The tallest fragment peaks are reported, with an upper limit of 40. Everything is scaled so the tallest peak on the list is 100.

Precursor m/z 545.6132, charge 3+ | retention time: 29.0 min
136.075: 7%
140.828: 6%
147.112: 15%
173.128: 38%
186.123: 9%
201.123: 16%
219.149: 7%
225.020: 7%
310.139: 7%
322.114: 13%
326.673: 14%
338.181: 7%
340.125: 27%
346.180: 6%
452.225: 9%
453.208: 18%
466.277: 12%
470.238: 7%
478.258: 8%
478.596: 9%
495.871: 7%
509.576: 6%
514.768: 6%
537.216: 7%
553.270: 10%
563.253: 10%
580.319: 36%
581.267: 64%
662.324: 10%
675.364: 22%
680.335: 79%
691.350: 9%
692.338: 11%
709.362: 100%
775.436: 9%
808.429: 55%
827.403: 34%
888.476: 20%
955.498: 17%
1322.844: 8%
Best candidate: SDHLQVFVENYRK
Confidence: confident
Mods: none | Theoretical neutral mass: 1633.8213 Da | Explained intensity: 71% | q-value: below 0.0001 | Source protein: histidine kinase (Fjoh_1333, A5FKA5) | Protein's organism: Flavobacterium johnsoniae
Peak identities: y1 = 147.112; y3 = 466.277; y4 = 580.319; y5 = 709.362; y6 = 808.429; y7 = 955.498; y7++ = 478.258; b3 = 340.125; b4 = 453.208; b5 = 581.267; b6 = 680.335; b7 = 827.403; y5-H2O = 691.350; y5-NH3 = 692.338; y5-H2O++ = 346.180; b3-H2O = 322.114; b5-H2O = 563.253; b6-H2O = 662.324; a5 = 553.270; imm. Y = 136.075

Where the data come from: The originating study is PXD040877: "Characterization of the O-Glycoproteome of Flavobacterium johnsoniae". Material from Flavobacterium johnsoniae UW101 was analysed. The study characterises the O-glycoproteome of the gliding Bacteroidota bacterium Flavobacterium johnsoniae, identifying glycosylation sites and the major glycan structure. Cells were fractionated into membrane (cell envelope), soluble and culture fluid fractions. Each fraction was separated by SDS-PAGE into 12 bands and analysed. The sample: strain: UW101; extract: SDS-PAGE gel bands, trypsin digest. Peptides were generated by digestion with trypsin. MS instrument: Orbitrap Fusion Lumos.